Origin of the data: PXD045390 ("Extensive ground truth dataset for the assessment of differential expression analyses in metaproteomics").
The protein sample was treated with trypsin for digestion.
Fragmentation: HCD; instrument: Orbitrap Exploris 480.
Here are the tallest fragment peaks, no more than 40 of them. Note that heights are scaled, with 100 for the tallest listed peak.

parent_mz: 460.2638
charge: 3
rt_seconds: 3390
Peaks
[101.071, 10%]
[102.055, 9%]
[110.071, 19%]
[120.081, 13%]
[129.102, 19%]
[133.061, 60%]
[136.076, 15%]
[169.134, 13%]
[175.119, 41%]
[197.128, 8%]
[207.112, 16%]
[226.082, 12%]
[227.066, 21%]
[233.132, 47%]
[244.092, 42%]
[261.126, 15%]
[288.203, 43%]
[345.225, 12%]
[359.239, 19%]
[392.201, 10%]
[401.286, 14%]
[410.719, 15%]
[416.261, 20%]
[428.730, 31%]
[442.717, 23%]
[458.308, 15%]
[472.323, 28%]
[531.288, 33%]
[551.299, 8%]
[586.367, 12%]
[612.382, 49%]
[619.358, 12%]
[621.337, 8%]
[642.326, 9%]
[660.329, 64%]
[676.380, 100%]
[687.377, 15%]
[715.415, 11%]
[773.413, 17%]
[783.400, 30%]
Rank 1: GKDHLIEQVALR (confident, 99%)
Modified residues: none | Precursor mass error: -2.4 ppm | Matched intensity: 19% | Backbone bonds with an ion: 6 of 11 | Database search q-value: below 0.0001 | Observed mass: 1377.770 Da | Stretches of unproven order: G1-I6
Labelled peaks:
  101.071 imm(Q)
  102.055 imm(E)
  110.071 imm(H)
  175.119 y1+
  288.203 y2+
  359.239 y3+
  458.308 y4+
  586.367 y5+
  715.415 y6+
Probably co-isolated: DQGM(ox)AILR [z=2] - b2+ 244.092, y3+ 401.286, y4+ 472.323, y5+ 619.358, y6+ 676.380